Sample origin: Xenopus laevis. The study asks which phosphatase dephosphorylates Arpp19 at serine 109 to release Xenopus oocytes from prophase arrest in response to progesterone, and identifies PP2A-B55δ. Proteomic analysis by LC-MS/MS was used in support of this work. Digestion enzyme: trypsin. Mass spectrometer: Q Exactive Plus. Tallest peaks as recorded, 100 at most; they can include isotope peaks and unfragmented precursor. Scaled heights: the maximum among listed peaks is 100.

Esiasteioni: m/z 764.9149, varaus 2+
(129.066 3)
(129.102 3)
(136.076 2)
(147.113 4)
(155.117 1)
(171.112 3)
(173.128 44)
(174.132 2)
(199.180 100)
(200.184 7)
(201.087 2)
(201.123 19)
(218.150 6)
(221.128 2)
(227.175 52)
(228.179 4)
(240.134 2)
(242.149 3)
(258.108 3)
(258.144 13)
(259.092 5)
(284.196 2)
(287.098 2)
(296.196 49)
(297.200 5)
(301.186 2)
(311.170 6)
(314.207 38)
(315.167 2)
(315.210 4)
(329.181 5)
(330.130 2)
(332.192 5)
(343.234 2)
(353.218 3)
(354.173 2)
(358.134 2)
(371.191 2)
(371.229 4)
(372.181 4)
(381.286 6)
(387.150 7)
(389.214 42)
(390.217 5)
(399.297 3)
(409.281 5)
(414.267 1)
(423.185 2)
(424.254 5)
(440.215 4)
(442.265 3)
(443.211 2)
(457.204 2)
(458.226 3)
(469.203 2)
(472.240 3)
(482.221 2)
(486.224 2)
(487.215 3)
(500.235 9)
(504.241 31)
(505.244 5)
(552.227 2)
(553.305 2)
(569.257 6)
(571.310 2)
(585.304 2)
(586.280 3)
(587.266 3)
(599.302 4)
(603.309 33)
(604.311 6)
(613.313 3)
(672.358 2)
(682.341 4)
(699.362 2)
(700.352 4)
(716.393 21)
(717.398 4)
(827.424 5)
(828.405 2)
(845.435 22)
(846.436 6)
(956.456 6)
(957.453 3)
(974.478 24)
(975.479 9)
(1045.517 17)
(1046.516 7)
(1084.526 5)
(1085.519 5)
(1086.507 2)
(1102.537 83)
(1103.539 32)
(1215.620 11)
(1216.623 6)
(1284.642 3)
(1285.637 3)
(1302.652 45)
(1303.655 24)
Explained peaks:
147.113  y1+ +K
218.150  y2+ +A
332.192  y3+ +N
389.214  y4+ +G
504.241  y5+ +D
603.309  y6+ +V
716.393  y7+ +I
845.435  y8+ +E
974.478  y9+ +E
1045.517  y10+ +A
1102.537  y11+ +G
1215.620  y12+ +I
1302.652  y13+ +S
227.175  b2+ +LI
314.207  b3+ +S
129.102  y1-H2O+
201.123  y2-NH3+
315.167  y3-NH3+
487.215  y5-NH3+
585.304  y6-H2O+
586.280  y6-NH3+
699.362  y7-NH3+
827.424  y8-H2O+
828.405  y8-NH3+
1084.526  y11-H2O+
1284.642  y13-H2O+
1285.637  y13-NH3+
296.196  b3-H2O+
409.281  b4-H2O+
199.180  a2+
129.066  int GA
171.112  int IG
201.087  int AE
240.134  int SIG-H2O
242.149  int IGA
258.108  int GAE
258.144  int SIG
259.092  int EE
287.098  int DGN
329.181  int SIGA
330.130  int AEE
358.134  int DGNA
371.191  int IGAE
371.229  int ISIG
387.150  int GAEE
443.211  int AEEI
200.184  a2+ iso1
228.179  b2+ iso1
297.200  b3-H2O+ iso1
315.210  b3+ iso1
390.217  y4+ iso1
505.244  y5+ iso1
604.311  y6+ iso1
717.398  y7+ iso1
846.436  y8+ iso1
975.479  y9+ iso1
1046.516  y10+ iso1
1103.539  y11+ iso1
1216.623  y12+ iso1
1303.655  y13+ iso1
Candidate: LISIGAEEIVDGNAK
Confidence: 0.99
Also possible: -
Elemental formula: C66H113N17O24; Calculated mass: 1527.8144 Da; Intensity explained: 83%; Backbone bonds with an ion: 13 of 14; Observed mass: 1527.815 Da